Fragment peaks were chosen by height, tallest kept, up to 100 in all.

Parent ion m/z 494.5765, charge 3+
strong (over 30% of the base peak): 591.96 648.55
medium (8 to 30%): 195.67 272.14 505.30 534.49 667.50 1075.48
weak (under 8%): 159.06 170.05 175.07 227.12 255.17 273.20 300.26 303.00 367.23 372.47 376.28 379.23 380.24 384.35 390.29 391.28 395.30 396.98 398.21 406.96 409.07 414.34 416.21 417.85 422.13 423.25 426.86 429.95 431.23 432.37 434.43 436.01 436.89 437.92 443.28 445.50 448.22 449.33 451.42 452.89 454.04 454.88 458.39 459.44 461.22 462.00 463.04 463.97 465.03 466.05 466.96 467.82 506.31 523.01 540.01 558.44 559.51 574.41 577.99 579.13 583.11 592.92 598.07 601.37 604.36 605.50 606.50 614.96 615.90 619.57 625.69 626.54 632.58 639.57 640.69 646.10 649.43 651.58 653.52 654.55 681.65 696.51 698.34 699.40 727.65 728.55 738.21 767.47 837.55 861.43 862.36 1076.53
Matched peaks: y1 +R at 175.07; y3 +SK at 390.29; y3++ at 195.67; y4 +D at 505.30; y5 +V at 604.36; y6 +Y at 767.47; y6++ at 384.35; y7++ +H at 452.89; y8++ +Y at 534.49; y9++ +D at 591.96; y10++ +I at 648.55; b2 +WI at 300.26; b10++ at 654.55; a2 at 272.14; y3 M+1 at 391.28; y4 M+1 at 506.31; y5 M+1 at 605.50
Peptide candidates: {"WIDYHYVDSKR": "almost certain"}
Chemical formula: C69H96N18O19 | Theoretical neutral mass: 1480.7099 Da | Precursor mass error: -1.5 ppm | Cleavages seen: 9 of 10 | Protein match: Oligopeptidase F (pepF, Q600D5) | Organism: Mesomycoplasma hyopneumoniae | Precursor neutral mass: 1480.708 Da

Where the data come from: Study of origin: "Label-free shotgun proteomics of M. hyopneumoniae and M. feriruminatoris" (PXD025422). The study covers Mesomycoplasma hyopneumoniae 232 and Mycoplasma feriruminatoris. Proteolytic enzyme: trypsin. Instrument used: LTQ Orbitrap Velos. Fragmentation used: CID. The fragment scans are low resolution (about ±0.5 m/z).